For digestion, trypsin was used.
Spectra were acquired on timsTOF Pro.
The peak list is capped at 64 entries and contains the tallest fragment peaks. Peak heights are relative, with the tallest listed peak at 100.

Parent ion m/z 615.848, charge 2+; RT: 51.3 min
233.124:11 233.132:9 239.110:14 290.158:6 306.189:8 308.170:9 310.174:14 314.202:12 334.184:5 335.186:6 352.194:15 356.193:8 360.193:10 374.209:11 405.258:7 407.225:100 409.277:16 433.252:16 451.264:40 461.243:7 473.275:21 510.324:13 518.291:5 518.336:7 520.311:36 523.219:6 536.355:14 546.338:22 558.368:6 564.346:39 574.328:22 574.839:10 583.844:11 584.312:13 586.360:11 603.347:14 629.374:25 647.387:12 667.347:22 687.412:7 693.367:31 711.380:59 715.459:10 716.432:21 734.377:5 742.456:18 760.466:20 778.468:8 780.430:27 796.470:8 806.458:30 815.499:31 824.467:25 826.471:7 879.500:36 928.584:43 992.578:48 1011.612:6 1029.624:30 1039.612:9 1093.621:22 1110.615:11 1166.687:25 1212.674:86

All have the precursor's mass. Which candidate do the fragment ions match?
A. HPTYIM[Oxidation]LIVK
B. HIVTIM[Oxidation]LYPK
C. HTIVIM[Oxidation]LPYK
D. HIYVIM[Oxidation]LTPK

Answer: C

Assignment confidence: 0.99
Peak labels: y3+ = 407.23 | b6+ = 711.38 | y8+ = 992.58 | y8-CH4SO+ = 928.58 | b4+ = 451.26 | b5+ = 564.35 | y7+ = 879.50 | y4+ = 520.31 | b6-H2O+ = 693.37 | y7-CH4SO+ = 815.50 | b7-H2O+ = 806.46 | y9-CH4SO+ = 1029.62 | y6+ = 780.43 | b7+ = 824.47 | y9+ = 1093.62 | y5+ = 667.35 | b5-H2O+ = 546.34 | y6-CH4SO+ = 716.43 | int(IVIM[Oxidation]) = 473.28 | b7-CH4SO+ = 760.47 | b4-H2O+ = 433.25 | b3+ = 352.19 | y5-CH4SO+ = 603.35 | b2+ = 239.11 | a5+ = 536.36 | y2+ = 310.17 | b6-CH4SO+ = 647.39 | int(TIV) = 314.20 | prec-CH4SO++ = 583.84 | int(IM[Oxidation]L) = 374.21 | int(VIM[Oxidation]) = 360.19 | a7+ = 796.47 | b6++ = 356.19 | y5++ = 334.18